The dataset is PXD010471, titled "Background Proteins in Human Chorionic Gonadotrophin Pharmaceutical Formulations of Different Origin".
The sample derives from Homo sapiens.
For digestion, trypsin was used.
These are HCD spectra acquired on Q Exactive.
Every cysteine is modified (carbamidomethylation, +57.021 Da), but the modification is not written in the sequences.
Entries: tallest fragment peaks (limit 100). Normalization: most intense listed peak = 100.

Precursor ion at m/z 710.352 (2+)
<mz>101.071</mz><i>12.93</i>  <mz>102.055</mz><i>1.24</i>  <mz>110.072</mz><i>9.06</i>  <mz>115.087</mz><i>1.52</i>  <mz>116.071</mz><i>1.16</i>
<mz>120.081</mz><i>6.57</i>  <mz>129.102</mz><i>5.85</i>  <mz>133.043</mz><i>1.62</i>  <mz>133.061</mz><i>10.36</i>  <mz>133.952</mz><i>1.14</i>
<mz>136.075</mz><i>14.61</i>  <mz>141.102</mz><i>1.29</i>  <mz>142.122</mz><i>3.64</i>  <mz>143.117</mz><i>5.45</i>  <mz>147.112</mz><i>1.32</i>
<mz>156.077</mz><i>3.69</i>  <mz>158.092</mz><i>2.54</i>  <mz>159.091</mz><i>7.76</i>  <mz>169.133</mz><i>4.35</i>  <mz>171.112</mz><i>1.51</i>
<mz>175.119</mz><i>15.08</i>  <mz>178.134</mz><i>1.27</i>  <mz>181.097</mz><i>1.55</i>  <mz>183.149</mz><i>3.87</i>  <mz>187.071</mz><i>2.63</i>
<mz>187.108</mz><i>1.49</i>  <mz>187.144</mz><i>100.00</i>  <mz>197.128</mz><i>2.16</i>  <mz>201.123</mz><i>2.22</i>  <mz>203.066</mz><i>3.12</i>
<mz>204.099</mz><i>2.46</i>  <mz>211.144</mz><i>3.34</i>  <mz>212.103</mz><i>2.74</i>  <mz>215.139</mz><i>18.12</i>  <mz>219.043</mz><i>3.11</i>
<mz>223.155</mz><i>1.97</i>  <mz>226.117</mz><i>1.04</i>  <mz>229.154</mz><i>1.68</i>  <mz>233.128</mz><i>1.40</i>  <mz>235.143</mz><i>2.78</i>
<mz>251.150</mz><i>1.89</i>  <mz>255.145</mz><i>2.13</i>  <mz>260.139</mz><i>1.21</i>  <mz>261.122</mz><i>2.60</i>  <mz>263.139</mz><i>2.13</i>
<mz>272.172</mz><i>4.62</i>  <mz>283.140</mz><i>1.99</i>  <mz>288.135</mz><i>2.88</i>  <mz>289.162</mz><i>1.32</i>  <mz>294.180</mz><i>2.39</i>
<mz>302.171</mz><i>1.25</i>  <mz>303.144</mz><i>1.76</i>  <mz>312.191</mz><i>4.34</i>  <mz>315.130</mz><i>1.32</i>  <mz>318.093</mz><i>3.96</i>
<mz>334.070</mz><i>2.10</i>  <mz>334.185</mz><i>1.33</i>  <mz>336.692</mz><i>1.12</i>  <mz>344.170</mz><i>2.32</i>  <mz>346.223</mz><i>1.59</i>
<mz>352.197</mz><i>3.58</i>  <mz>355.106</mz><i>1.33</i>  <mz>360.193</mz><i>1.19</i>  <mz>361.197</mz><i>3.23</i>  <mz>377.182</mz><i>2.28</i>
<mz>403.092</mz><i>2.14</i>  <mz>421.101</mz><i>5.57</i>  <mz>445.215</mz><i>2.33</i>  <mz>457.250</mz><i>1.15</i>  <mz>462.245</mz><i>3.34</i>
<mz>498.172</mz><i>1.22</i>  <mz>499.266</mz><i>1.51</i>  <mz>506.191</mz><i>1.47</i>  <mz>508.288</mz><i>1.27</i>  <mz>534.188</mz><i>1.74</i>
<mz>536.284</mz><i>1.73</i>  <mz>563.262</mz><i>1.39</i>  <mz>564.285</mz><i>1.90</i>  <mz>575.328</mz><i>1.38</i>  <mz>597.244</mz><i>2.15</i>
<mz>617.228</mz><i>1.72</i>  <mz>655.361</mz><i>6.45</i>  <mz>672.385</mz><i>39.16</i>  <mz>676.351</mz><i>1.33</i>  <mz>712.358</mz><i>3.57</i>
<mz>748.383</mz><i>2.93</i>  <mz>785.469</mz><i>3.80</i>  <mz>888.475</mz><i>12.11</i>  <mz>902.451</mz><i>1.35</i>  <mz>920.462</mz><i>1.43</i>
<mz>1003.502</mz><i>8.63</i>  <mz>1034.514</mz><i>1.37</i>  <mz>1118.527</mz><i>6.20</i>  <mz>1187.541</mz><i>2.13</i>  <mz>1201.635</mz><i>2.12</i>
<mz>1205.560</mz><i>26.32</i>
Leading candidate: YVPSKVHFCSVP (0.45)
Observed mass: 1418.689 Da
Identified fragments: {"imm. H": 110.072, "y1": 116.071, "imm. F": 120.081, "imm. C(cam)": 133.043, "imm. Y": 136.075, "y2-H2O": 197.128, "y2": 215.139, "a2": 235.143, "b2": 263.139, "y3": 302.171, "b3": 360.193, "b5": 575.328, "b9": 1118.527, "b10": 1205.560}